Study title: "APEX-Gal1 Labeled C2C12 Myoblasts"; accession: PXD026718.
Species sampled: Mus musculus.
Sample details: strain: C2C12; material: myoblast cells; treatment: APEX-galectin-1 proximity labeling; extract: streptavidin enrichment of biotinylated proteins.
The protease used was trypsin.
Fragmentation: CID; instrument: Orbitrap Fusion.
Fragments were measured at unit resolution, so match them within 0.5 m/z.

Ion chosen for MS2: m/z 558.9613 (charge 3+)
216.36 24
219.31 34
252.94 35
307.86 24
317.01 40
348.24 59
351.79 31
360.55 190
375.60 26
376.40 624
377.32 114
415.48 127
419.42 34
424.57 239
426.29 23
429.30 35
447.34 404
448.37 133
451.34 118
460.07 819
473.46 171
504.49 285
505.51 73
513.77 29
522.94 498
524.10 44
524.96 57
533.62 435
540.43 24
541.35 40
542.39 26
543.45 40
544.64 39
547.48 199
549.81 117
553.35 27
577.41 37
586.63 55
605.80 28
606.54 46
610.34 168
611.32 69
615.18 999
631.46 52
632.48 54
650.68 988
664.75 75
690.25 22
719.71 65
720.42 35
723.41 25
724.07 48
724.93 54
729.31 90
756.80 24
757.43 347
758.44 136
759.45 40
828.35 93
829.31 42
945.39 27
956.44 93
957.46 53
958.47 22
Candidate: FAEVYFAQSQQK(+229.16)
Probability correct: 99%
Mods: a TMT 6/10/11-plex tag on K12; Elemental formula: C75[13C]4H116N17[15N]O22; Theoretical neutral mass: 1673.8616 Da; Intensity explained: 73%; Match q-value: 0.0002; Source protein: Malectin (Mlec, Q6ZQI3); Position in protein: 126-137; Taxon: Mus musculus; Measured neutral mass: 1673.862 Da; Residues the ladder does not order: F1-A2
Interpreted peaks:
615.18 y8^2
650.68 b11^2
460.07 y6^2
376.40 y1
533.62 y7^2
447.34 b4
757.43 b6
504.49 y2
424.57 y5^2
360.55 y4^2
610.34 b5
758.44 b6+i
448.37 b4+i
377.32 y1+i
828.35 b7
956.44 b8
729.31 y10^2
505.51 y2+i
611.32 b5+i
348.24 b3
632.48 y3
957.46 b8+i
829.31 b7+i
429.30 b4-H2O
219.31 b2